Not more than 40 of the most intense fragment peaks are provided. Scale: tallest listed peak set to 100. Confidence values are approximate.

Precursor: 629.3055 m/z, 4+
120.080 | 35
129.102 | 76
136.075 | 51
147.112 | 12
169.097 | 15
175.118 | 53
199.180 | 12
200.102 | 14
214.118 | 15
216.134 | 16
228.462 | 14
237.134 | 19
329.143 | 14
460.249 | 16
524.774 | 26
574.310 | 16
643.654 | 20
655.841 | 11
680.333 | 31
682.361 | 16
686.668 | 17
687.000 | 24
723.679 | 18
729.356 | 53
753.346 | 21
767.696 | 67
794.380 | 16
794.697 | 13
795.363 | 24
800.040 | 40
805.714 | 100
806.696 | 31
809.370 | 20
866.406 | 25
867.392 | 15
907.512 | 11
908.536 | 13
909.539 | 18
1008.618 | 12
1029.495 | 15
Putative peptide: VNDQEGREEFYVHYVGFNRR 0.90
Formula: C111H160N34O34; Precursor error: +3.7 ppm; Source protein: Histone acetyltransferase KAT8 (KAT8, Q9H7Z6); Location: 80-99; Measured neutral mass: 2513.193 Da; Residues the ladder does not order: G6-F10, H13-R19
Fragment ions: 120.080 [F immonium], 136.075 [Y immonium], 175.118 [y1], 214.118 [b2], 237.134 [int. VH], 329.143 [b3], 524.774 [y8^2], 574.310 [y9^2], 643.654 [y15^3], 655.841 [y10^2], 686.668 [y16^3], 687.000 [y16^3 iso1], 729.356 [y17^3], 767.696 [y18^3], 805.714 [y19^3], 1029.495 [y16^2]

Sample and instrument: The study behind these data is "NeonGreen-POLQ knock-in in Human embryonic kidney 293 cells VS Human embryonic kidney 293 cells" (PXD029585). The sample analysed here came from Homo sapiens. Experimental condition: strain: HEK-293T; material: nuclear extract; extract: mNeonGreen-Trap immunoprecipitation. The protein sample was treated with trypsin for digestion. The instrument was Orbitrap Exploris 480, and the fragmentation method was HCD.